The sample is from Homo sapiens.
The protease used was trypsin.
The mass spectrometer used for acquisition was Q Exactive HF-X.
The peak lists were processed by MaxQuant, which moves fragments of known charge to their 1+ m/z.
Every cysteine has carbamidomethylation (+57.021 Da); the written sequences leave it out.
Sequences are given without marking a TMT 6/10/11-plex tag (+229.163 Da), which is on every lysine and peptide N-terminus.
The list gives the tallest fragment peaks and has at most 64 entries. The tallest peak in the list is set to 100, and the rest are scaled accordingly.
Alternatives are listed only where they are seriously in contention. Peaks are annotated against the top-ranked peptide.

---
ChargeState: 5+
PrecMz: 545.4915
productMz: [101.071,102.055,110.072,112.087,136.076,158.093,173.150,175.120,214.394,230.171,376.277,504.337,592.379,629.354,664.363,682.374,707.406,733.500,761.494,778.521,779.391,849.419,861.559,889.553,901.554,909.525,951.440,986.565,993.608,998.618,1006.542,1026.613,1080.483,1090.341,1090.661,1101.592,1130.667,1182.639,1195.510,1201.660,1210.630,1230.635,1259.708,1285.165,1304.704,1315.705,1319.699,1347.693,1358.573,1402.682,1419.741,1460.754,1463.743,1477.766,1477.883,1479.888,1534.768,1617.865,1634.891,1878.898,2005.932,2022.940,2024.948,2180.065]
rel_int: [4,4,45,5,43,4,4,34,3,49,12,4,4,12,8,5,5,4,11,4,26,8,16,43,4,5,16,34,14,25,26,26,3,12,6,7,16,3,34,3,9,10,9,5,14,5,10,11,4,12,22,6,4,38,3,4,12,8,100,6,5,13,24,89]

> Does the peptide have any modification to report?
Yes. Present: deamidation on N7.

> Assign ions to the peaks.
175.120 y1 +R | 993.608 y6 | 1130.667 y7 +H | 1259.708 y8 +E | 1419.741 y9 +C | 1534.768 y10 +N(+0.98) | 849.419 y11(2+) +Y | 761.494 b3 +SSK | 889.553 b4 +Q | 1026.613 b5 +H | 1304.704 b7 +YN(+0.98) | 158.093 y1-NH3 | 733.500 a3 | 861.559 a4 | 998.618 a5 | 101.071 immonium Q | 102.055 immonium E | 110.072 immonium H | 112.087 immonium R-NH3 | 136.076 immonium Y | 230.171 intact tag

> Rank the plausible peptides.
SSKQHYN(+0.98)CEHSKINFR (0.99)

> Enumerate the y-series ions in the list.
y1, y6, y7, y8, y9, y10 and y11.

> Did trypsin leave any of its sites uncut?
missed=2; after K3 and K12.

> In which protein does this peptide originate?
Serpin H1 (SERPINH1, P50454), residues 149 to 164.

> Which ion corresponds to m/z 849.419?
m/z 849.419 is identified as y11(2+), representing the last 11 residues (YNCEHSKINFR), charge 2+.